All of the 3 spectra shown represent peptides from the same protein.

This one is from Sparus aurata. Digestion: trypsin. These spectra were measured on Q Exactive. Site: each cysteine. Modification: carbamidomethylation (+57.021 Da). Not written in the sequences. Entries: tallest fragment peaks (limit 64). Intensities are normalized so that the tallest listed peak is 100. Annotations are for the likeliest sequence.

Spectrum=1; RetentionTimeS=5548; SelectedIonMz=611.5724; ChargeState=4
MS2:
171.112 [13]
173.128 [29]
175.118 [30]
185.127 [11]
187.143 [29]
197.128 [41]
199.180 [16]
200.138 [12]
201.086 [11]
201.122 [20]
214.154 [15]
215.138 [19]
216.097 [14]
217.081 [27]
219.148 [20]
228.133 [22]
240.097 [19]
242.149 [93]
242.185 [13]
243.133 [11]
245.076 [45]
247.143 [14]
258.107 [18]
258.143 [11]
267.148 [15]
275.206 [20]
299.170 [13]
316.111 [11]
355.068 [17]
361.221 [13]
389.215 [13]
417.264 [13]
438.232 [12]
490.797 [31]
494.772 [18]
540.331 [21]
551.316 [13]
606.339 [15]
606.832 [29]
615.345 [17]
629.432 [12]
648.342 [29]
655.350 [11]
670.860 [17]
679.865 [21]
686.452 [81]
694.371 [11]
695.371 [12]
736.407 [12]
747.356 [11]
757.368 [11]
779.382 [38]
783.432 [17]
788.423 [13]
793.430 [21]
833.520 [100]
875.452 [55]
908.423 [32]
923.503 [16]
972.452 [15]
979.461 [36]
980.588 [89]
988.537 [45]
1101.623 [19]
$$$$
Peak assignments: 788.42: y6, 875.45: y7, 438.23: y7 2+, 988.54: y8, 494.77: y8 2+, 1101.62: y9, 551.32: y9 2+, 615.35: y10 2+, 679.87: y11 2+, 736.41: y12 2+, 793.43: y13 2+, 242.19: b2, 757.37: b6, 972.45: b8, 258.14: y2-H2O, 606.34: y10-H2O 2+, 606.83: y10-NH3 2+, 670.86: y11-H2O 2+
Suggested sequence: LKEEQETNLEQILSNERLEK
P(correct): 99%
Other candidates: nothing close

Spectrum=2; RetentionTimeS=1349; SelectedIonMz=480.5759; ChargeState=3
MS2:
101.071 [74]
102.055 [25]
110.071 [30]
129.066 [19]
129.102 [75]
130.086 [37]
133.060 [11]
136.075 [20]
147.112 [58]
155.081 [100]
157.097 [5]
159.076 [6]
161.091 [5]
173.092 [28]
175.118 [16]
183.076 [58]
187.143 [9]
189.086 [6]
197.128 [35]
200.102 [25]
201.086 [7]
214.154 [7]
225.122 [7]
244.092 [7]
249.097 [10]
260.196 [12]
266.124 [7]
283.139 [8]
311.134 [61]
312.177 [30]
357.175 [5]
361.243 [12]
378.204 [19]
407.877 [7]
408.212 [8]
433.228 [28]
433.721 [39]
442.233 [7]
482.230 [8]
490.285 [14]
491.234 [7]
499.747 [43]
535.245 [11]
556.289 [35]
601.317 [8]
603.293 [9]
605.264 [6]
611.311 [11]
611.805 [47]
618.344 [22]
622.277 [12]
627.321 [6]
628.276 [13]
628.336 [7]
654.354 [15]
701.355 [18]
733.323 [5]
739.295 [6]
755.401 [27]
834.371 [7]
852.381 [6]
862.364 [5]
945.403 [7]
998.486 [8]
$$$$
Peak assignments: 147.11: y1, 260.20: y2, 361.24: y3, 490.29: y4, 618.34: y5, 755.40: y6, 378.20: y6 2+, 998.49: y8, 499.75: y8 2+, 556.29: y9 2+, 201.09: b2, 129.10: y1-H2O, 130.09: y1-NH3, 601.32: y5-NH3, 433.23: y7-H2O 2+, 433.72: y7-NH3 2+, 491.23: y8-NH3 2+, 611.31: y10-H2O 2+, 611.81: y10-NH3 2+, 183.08: b2-H2O, 311.13: b3-H2O, 102.06: a1, 173.09: a2, 200.10: int. AQ, 244.09: int. DQ, 266.12: int. QH, 357.18: int. QLD, 101.07: Q immonium, 110.07: H immonium
Suggested sequence: EAQLDQHQETIK
P(correct): 99%
Other candidates: nothing close

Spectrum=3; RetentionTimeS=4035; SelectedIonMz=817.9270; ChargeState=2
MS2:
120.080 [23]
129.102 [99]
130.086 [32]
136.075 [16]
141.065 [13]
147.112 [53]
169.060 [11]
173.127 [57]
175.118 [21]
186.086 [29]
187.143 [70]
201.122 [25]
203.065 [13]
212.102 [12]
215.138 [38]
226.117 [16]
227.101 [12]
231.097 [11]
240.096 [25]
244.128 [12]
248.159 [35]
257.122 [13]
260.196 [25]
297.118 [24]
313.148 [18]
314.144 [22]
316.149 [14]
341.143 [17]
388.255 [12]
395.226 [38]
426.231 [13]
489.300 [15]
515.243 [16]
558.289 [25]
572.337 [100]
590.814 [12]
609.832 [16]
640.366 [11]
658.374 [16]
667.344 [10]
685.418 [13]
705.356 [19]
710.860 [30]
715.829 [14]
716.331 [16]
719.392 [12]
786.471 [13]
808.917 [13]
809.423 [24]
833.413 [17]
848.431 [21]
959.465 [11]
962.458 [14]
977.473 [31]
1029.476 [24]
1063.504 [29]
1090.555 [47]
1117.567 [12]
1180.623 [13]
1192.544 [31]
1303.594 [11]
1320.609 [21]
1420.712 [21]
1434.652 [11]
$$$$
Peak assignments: 147.11: y1, 260.20: y2, 388.26: y3, 489.30: y4, 719.39: y6, 848.43: y7, 977.47: y8, 1090.56: y9, 609.83: y10 2+, 667.34: y11 2+, 1420.71: y12, 710.86: y12 2+, 215.14: b2, 658.37: b6, 129.10: y1-H2O, 130.09: y1-NH3, 959.47: y8-H2O, 640.37: b6-H2O, 187.14: a2, 808.92: p-H2O 2+, 316.15: int. LSD, 809.42: p-H2O 2+ 13C
Suggested sequence: TLSDKLEETETQLK
P(correct): 99%
Other candidates: nothing close
Apparently also in the isolation window: ANQQETEQFYFTK (2+), giving 186.09: b2, 248.16: y2, 314.14: b3, 395.23: y3, 558.29: y4, 705.36: y5, 833.41: y6, 962.46: y7, 1063.50: y8, 1192.54: y9, 1320.61: y10

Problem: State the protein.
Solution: Golgin A4 (GOLGA4, A0A671YR02).